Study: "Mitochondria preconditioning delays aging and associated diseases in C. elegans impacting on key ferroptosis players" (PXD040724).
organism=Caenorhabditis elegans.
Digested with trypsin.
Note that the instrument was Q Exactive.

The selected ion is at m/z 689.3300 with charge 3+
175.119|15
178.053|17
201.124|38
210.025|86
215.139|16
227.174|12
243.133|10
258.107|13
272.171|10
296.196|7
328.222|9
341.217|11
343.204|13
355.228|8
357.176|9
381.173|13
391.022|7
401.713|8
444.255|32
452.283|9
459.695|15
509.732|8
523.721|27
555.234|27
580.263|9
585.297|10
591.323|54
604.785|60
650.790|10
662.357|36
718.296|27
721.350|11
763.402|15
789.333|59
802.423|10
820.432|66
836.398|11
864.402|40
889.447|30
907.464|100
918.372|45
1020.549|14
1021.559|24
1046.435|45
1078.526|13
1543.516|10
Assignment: C[Carbamidomethyl]SHGLYAEQLSGTAFTAPR, confident
Elemental formula: C89H136N26O29S; Monoisotopic mass: 2064.9687 Da; Explained intensity: 63%; Bond coverage: 14 of 18; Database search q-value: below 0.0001; Observed mass: 2064.968 Da
Labelled peaks: y1 at 175.119; int. LS at 201.124; int. EQ at 258.107; y2 at 272.171; y3 at 343.204; y8-H2O++ at 401.713; y4 at 444.255; b8++ at 459.695; b9++ at 523.721; b5 at 555.234; b10++ at 580.263; y5 at 591.323; y6 at 662.357; b6 at 718.296; y7 at 763.402; b7 at 789.333; y8-H2O at 802.423; y8 at 820.432; y9-H2O at 889.447; y9 at 907.464; b8 at 918.372; y10 at 1020.549; b9 at 1046.435